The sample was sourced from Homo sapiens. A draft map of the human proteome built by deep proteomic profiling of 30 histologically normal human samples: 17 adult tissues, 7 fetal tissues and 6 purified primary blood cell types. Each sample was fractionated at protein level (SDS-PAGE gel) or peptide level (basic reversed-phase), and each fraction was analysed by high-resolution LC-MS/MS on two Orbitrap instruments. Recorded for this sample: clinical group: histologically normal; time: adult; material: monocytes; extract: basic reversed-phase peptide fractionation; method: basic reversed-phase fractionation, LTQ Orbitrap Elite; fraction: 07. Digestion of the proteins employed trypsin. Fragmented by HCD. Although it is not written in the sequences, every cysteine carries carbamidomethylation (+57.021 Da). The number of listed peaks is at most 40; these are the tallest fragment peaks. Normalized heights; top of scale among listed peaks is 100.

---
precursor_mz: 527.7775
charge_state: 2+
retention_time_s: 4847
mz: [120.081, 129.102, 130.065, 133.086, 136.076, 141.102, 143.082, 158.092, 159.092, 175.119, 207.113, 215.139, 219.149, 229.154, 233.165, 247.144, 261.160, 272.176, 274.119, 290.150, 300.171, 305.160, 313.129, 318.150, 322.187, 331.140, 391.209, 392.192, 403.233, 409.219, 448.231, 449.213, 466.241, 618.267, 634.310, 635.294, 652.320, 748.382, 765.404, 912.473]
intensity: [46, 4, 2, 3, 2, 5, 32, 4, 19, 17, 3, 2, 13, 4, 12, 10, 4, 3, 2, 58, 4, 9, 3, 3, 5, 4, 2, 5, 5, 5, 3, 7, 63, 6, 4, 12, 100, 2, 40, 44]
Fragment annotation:
y5 652.320
y4 466.241
b2 290.150
imm(F) 120.081
y7 912.473
y6 765.404
b1 143.082
imm(W) 159.092
y1 175.119
internal FL-CO 233.165
y5-NH3 635.294
y2-NH3 305.160
y4-NH3 449.213
y2 322.187
y3 409.219
y3-NH3 392.192
b3 403.233
internal FL 261.160
internal WGS 331.140
y1-NH3 158.092
internal LW 300.171
y5-H2O 634.310
y4-H2O 448.231
internal LW-CO 272.176
internal WGS-H2O 313.129
y5-NH3²⁺ 318.150
y6-NH3 748.382
y3-H2O 391.209
Top hit: [Carbamyl]-VFLWGSFR
P(correct): 99%
Lower-ranked matches: n/a
Mods: carbamylation on the N-terminus | Chemical formula: C52H71N13O11 | Monoisotopic mass: 1053.5396 Da | Bonds covered: 7 of 7 | Source protein: Regulator of chromosome condensation (RCC1, P18754) | Residues: 140-147 | Organism: Homo sapiens | Precursor neutral mass: 1053.540 Da | Order not fixed by the main ion series: none